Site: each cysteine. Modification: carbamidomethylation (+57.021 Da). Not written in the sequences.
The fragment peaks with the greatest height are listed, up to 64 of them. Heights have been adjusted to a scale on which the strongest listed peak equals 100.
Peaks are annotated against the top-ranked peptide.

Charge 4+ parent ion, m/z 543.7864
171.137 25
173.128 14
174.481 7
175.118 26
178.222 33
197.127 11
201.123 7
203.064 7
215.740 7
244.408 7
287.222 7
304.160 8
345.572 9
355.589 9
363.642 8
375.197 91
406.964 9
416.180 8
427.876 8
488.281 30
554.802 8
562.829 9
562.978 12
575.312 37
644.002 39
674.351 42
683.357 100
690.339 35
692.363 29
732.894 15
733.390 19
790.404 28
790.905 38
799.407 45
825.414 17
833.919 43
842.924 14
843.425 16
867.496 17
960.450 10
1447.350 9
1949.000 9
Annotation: 173.128 int(TV-CO), 175.118 y1, 201.123 int(TV), 203.064 int(DS), 304.160 y2, 375.197 y3, 488.281 y4, 575.312 y5, 644.002 y17+++, 683.357 b12-H2O++, 690.339 y6, 692.363 b12++, 732.894 b13-H2O++, 733.390 b13-NH3++, 790.404 b14-H2O++, 790.905 b14-H2O++ isotope, 799.407 b14++, 833.919 b15-H2O++, 842.924 b15++, 843.425 b15++ isotope
First choice: EIDEARDRLALTVDSLAER
Match confidence: 90%
Elemental formula: C90H154N28O34 | Monoisotopic mass: 2171.1182 Da | Error: -0.8 ppm | Explained intensity: 69% | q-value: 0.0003 | Observed mass: 2171.116 Da

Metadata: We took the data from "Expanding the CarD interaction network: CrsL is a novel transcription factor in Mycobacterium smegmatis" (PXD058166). The biological source of the sample is Mycolicibacterium smegmatis. Recorded for this sample: material: cells; genotype: wild type (untagged); time: stationary phase (24 h); medium: Middlebrook 7H9 with 0.2% glycerol and 0.05% Tween 80; extract: anti-FLAG immunoprecipitation eluate. The peptides result from digestion with trypsin. MS instrument: Orbitrap Fusion Lumos | fragmentation: HCD.